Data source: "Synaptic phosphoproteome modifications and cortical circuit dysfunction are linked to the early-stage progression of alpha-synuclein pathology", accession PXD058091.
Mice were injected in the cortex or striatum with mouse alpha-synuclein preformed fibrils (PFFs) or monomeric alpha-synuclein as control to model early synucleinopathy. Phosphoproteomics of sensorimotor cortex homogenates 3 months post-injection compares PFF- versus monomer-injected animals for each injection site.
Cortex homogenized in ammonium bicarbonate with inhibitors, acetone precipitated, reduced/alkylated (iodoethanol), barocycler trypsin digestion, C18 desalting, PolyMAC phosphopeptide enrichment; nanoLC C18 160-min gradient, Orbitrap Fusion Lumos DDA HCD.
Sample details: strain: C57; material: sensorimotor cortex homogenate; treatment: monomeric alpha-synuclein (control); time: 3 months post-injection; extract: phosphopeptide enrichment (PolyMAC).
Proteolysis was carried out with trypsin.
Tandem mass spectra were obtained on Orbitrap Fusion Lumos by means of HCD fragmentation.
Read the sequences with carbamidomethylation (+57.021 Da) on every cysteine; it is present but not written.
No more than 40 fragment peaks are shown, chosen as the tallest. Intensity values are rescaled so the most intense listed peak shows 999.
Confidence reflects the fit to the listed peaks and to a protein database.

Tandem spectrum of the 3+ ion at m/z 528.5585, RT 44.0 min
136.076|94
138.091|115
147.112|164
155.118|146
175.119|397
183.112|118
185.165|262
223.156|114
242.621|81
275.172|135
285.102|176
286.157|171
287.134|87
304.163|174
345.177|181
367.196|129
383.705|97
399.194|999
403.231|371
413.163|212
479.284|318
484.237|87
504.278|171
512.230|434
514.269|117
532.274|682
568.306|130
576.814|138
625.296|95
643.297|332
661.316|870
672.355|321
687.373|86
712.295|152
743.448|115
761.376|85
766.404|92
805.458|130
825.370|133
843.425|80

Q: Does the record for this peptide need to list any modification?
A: Yes. Modification(s): oxidation on M1 and phosphorylation on S6.

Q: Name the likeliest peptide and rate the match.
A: {"M[Oxidation]HQVMS[Phospho]IEEVER": "firm, 99%"}

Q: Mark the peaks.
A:
mz,ion
175.12,y1
285.10,b2
287.13,y2-NH3
304.16,y2
403.23,y3
413.16,b3
484.24,a4
512.23,b4
514.27,y4-H2O
532.27,y4
661.32,y5
712.30,b6-H3PO4
825.37,b7-H3PO4
843.43,y7-H3PO4

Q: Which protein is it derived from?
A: Charged multivesicular body protein 6 (Chmp6, P0C0A3), residues 114 to 125.

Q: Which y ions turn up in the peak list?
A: y1, y2, y3, y4 and y5.